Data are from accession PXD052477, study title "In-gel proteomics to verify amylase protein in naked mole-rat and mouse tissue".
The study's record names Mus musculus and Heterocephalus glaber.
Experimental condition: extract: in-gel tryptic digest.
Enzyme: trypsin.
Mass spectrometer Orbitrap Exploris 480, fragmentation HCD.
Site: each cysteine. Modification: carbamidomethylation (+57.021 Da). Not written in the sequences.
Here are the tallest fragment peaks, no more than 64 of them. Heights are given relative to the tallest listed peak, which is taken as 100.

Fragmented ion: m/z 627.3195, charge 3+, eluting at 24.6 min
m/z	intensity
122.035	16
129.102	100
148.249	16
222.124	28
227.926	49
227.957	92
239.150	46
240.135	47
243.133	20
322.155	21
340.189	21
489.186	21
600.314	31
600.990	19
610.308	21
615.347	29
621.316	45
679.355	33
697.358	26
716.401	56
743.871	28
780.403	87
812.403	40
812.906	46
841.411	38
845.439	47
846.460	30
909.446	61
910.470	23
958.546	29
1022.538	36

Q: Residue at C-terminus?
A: R, arginine.

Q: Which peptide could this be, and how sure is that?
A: QKTEEELLETTQKM(+15.99)R (prob. 99%)

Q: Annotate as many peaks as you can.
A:
* 239.150 = b2-H2O+
* 240.135 = b2-NH3+
* 322.155 = y2+
* 489.186 = int. TEEE
* 621.316 = precursor-H2O+++
* 679.355 = y5+
* 697.358 = y11++
* 716.401 = y6-CH4SO+
* 780.403 = y6+
* 812.403 = y13++
* 812.906 = y13++ M+1
* 909.446 = y7+
* 1022.538 = y8+

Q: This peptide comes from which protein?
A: Carboxylic ester hydrolase (LOC101715800, A0AAX6T9E6, Heterocephalus glaber), residues 287 to 301; number of other genes with the same peptide: 1.

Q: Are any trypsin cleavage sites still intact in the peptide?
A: 2, after K2 and K13.